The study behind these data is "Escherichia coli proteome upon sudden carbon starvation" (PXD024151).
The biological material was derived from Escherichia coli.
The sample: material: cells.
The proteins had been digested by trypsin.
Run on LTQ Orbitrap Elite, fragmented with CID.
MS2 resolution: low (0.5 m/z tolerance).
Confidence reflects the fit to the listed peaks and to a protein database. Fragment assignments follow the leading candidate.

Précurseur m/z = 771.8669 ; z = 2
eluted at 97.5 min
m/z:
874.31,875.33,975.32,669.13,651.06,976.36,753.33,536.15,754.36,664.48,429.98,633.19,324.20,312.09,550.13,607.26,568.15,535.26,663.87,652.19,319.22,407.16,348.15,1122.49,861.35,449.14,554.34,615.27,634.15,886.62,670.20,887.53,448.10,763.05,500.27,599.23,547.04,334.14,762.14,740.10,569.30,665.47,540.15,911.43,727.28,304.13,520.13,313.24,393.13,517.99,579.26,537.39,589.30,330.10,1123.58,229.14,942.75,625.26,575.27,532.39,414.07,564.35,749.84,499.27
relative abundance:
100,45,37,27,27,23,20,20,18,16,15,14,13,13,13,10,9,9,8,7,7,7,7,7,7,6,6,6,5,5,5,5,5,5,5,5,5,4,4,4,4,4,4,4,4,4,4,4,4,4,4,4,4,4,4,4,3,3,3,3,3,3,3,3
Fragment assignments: y3 at 407.16 | y4 at 535.26 | y7 at 874.31 | y8 at 975.32 | y9 at 1122.49 | b3 at 334.14 | b5 at 568.15 | b6 at 669.13 | b5-H2O at 550.13 | b6-H2O at 651.06 | b8-H2O at 861.35 | a4 at 393.13 | a5 at 540.15 | b5 iso1 at 569.30 | b6-H2O iso1 at 652.19 | b6 iso1 at 670.20 | y7 iso1 at 875.33 | y8 iso1 at 976.36 | y9 iso1 at 1123.58
Sequence: MDSSFTPIEQM(ox)LK
ID confidence: 0.99
Runners-up: none close
Modified residues: oxidation on M11; Molecular formula: C66H107N15O23S2; Error: +5.6 ppm; Bonds covered: 6 of 12; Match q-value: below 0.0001; Species: Escherichia coli; Measured neutral mass: 1541.719 Da; Order taken from the database: M1-S3, P7-E9, M11-K13